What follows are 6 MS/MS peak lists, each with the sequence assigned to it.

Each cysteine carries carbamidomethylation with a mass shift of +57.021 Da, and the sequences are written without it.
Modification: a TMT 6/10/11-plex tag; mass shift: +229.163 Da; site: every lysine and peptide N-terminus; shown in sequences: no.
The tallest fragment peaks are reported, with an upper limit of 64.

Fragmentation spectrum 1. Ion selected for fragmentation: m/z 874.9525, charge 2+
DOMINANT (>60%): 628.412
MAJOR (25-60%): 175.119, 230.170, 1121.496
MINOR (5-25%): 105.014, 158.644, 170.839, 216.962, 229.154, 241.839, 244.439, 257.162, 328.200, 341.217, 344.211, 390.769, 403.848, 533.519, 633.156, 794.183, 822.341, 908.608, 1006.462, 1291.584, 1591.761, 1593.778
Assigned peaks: y1 at 175.119, y6 at 628.412, b1 at 344.211, b5 at 822.341, b7 at 1006.462, b8 at 1121.496, b10 at 1291.584, y2-NH3 at 257.162, y3-NH3 at 328.200, int. GLAV at 341.217, tag ion at 230.170
Interpretation: NGTCCIADLGLAVR [highly likely]
Chemical formula: C69[13C]4H126N21[15N]O23S2
Explained intensity: 71%
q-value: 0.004
Organism: Homo sapiens
Order not shown by the fragments: G2-C5, I6-A7, L9-G10, L11-V13

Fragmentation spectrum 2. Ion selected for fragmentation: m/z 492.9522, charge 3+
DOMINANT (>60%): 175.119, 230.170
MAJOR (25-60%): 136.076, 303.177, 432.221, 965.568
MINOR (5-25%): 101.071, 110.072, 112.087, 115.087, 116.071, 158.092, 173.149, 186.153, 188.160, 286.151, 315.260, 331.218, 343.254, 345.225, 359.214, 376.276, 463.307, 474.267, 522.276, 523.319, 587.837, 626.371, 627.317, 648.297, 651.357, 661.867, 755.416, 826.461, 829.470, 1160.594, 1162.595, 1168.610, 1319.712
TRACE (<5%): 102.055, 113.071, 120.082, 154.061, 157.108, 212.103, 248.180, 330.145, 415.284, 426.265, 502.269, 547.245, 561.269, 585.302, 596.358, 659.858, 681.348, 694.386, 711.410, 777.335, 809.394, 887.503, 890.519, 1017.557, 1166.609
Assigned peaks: y1 at 175.119, y2 at 303.177, y3 at 432.221, y4 at 547.245, y5 at 648.297, y6 at 777.335, b1 at 343.254, b3++ at 415.284, b5++ at 523.319, b6++ at 587.837, y1-H2O at 157.108, y1-NH3 at 158.092, y2-NH3 at 286.151, a1 at 315.260, imm Q at 101.071, imm E at 102.055, imm R-NH3 at 112.087, tag ion at 230.170
Interpretation: IKETDEQR [almost certain]
Chemical formula: C57[13C]8H111N15[15N]2O21
Explained intensity: 47%
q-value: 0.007
Organism: Homo sapiens
Order not shown by the fragments: none

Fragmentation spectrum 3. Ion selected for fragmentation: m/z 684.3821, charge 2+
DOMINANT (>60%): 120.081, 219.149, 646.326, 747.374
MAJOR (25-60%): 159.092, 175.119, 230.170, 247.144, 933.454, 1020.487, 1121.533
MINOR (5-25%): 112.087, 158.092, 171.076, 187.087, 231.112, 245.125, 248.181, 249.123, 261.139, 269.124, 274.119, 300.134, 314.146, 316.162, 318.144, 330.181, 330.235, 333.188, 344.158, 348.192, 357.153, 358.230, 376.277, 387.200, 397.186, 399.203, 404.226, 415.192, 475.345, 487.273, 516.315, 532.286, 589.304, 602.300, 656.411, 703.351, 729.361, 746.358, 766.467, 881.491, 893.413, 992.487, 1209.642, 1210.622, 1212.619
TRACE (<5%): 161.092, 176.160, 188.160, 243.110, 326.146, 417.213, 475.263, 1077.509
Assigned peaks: y1 at 376.277, y2 at 475.345, y5 at 766.467, y6 at 881.491, b1 at 358.230, b2 at 487.273, b3 at 602.300, b5 at 746.358, b6 at 893.413, b7 at 992.487, a1 at 330.235, imm F at 120.081, tag ion at 230.170
Interpretation: QEDGSFVK [highly likely]
Chemical formula: C55[13C]8H100N12[15N]2O19
Explained intensity: 23%
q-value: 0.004
Organism: Homo sapiens
Order not shown by the fragments: G4-S5

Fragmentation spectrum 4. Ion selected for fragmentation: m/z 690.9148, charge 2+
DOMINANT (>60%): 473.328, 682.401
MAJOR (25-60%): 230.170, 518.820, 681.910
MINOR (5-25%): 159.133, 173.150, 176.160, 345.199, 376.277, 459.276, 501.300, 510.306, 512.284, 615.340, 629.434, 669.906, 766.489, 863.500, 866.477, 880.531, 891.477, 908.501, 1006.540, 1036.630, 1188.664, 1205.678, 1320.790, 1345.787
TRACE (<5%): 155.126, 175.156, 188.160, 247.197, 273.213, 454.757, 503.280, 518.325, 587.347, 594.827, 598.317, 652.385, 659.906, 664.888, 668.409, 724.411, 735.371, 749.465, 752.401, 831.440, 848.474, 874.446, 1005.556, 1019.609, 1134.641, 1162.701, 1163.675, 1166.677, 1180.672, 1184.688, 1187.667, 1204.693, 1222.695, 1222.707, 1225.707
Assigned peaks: y1 at 376.277, y2 at 473.328, y3 at 629.434, y4 at 766.489, y5 at 880.531, y6 at 1036.630, y6++ at 518.820, b1 at 345.199, b2 at 501.300, b3 at 615.340, b4 at 752.401, b5 at 908.501, b5++ at 454.757, b6 at 1005.556, b6++ at 503.280, y4-NH3 at 749.465, y5-NH3 at 863.500, y6-NH3 at 1019.609, y6-NH3++ at 510.306, b3-NH3 at 598.317, b4-NH3 at 735.371, b5-NH3 at 891.477, a3 at 587.347, a4 at 724.411, precursor-H2O++ at 681.910, precursor-NH3++ at 682.401, tag ion at 230.170
Interpretation: DRNHRPK [almost certain]
Chemical formula: C53[13C]8H103N19[15N]2O15
Explained intensity: 65%
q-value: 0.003
Organism: Homo sapiens
Order not shown by the fragments: none

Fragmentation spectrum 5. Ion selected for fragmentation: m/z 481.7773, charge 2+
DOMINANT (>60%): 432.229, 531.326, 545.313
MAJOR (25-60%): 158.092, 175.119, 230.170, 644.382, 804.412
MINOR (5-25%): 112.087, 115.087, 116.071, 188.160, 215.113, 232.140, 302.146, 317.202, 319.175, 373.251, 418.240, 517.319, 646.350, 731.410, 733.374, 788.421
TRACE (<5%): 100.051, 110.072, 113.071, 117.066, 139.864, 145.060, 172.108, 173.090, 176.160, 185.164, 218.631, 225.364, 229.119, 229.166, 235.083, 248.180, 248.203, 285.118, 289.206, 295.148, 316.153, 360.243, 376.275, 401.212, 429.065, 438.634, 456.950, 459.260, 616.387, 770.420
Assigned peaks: y1 at 175.119, y2 at 232.140, y3 at 319.175, y4 at 418.240, y5 at 531.326, y6 at 646.350, b1 at 317.202, b2 at 432.229, b3 at 545.313, b4 at 644.382, b5 at 731.410, y1-NH3 at 158.092, y2-NH3 at 215.113, y3-NH3 at 302.146, y4-NH3 at 401.212, b6-H2O at 770.420, a1 at 289.206, a3 at 517.319, a4 at 616.387, int. SG-CO at 117.066, int. SG at 145.060, int. DL at 229.119, imm R-NH3 at 112.087, tag ion at 230.170
Interpretation: SDLVSGR [almost certain]
Chemical formula: C37[13C]4H72N11[15N]O14
Explained intensity: 77%
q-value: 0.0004
Organism: Homo sapiens
Order not shown by the fragments: none

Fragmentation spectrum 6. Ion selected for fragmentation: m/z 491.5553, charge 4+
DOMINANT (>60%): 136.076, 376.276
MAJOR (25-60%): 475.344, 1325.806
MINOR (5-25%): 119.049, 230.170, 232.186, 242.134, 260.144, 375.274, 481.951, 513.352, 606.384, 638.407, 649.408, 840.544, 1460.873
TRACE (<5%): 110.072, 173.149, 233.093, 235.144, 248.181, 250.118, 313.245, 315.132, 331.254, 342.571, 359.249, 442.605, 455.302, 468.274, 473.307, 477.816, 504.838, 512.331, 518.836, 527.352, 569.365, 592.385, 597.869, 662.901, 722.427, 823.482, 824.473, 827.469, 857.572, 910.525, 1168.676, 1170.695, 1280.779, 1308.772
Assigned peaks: y1 at 376.276, y2 at 475.344, y3 at 638.407, y6 at 910.525, b3 at 857.572, b4++ at 477.816, b5++ at 527.352, b7++ at 606.384, b8 at 1325.806, b8+++ at 442.605, y1-NH3 at 359.249, b3-NH3 at 840.544, b5-NH3++ at 518.836, b6-NH3++ at 569.365, b7-NH3++ at 597.869, b8-NH3 at 1308.772, imm Y at 136.076, tag ion at 230.170
Interpretation: RKNPVTGNYVK [almost certain]
Chemical formula: C80[13C]12H154N21[15N]3O22
Explained intensity: 69%
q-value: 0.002
Organism: Homo sapiens
Order not shown by the fragments: R1-N3, T6-G7

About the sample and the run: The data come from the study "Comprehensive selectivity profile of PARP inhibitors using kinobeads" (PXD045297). Species sampled: Homo sapiens. Lysate mix (HEK293, K-562, placenta, HepG2) incubated with kinobeads and inhibitor dose series (30 uM start, 5-fold dilution); TMT labelled, no offline fractionation, Orbitrap LC-MS/MS. Proteolytic enzyme: trypsin.